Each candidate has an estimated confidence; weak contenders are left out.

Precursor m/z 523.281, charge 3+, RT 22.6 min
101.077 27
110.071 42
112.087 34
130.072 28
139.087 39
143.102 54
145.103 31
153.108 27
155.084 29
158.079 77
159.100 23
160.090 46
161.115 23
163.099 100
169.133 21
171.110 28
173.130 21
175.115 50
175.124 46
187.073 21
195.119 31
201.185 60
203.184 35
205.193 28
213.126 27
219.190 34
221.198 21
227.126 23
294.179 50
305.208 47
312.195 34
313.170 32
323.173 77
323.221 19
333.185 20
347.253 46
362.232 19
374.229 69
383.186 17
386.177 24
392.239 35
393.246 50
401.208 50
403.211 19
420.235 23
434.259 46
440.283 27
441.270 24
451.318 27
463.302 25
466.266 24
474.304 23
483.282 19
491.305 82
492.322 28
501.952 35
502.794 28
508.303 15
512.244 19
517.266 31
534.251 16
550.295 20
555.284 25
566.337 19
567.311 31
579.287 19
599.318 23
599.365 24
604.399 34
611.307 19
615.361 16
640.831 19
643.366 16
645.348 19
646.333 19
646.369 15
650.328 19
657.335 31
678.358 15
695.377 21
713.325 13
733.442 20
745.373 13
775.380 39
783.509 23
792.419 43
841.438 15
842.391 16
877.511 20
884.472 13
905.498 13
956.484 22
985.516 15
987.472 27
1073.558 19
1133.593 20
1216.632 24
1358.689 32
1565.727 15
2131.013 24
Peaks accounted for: 392.239 (b1); 792.419 (b4); 905.498 (b5); 502.794 (b6(2+)); 1133.593 (b7); 567.311 (b7(2+)); 640.831 (b8(2+)); 645.348 (y5-H2O); 646.333 (y5-NH3); 323.173 (y5-H2O(2+)); 775.380 (b4-NH3); 877.511 (a5); 501.952 (precursor-CH4SO(3+)); 112.087 (immonium R-NH3)
Top candidate: [iTRAQ8plex]-SRDEIVEM[Oxidation]IR - 85%; alternatively another sequence or form - 15%
Chemical formula: C58[13C]7H114N19[15N]O22S
Matched intensity: 15%
Bond coverage: 6 of 9
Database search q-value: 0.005
Protein's organism: Felis catus
Neutral mass: 1566.821 Da
Stretches of unproven order: R2-E4, I9-R10

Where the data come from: Sample species: Felis catus. Sample details: time: 7 days post-infection. The sample was digested using trypsin. The mass spectrometer used for acquisition was TripleTOF 5600.